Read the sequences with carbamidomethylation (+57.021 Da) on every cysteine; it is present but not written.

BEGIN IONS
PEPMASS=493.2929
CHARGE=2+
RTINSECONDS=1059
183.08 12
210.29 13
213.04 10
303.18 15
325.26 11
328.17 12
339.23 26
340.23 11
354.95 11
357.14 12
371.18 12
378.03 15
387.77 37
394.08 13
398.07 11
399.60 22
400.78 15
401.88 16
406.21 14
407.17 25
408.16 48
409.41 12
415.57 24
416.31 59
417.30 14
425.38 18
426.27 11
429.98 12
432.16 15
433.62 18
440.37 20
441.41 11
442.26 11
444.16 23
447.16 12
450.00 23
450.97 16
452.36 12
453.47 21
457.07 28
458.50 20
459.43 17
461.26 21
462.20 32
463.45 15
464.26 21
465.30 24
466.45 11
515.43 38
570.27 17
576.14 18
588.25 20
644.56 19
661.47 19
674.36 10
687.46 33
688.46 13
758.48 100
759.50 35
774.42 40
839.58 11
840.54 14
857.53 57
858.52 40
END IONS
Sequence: KVNEVIQR (0.99)
Modified residues: none
Precursor mass error: -0.4 ppm
Intensity explained: 31%
Bond coverage: 6 of 7
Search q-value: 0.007
Protein: Regulatory subunit of protein kinase a-like protein (TCDM_02777, V5DLV2)
Species: Trypanosoma cruzi
Observed mass: 984.571 Da
Peak annotations: y2 (303.18) | y3 (416.31) | y4 (515.43) | y5 (644.56) | y6 (758.48) | y7 (857.53) | b5 (570.27) | b2-H2O (210.29) | b3-NH3 (325.26) | y3 iso1 (417.30) | y6 iso1 (759.50) | y7 iso1 (858.52)

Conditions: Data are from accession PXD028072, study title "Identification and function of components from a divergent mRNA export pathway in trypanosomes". The sample originates from Trypanosoma cruzi Dm28c. Recorded for this sample: strain: Dm28c; treatment: pull-down bait TceIF4AIII. Cleaved with trypsin. Mass spectrometer: LTQ Orbitrap XL ETD. The fragment scans are low resolution (about ±0.5 m/z).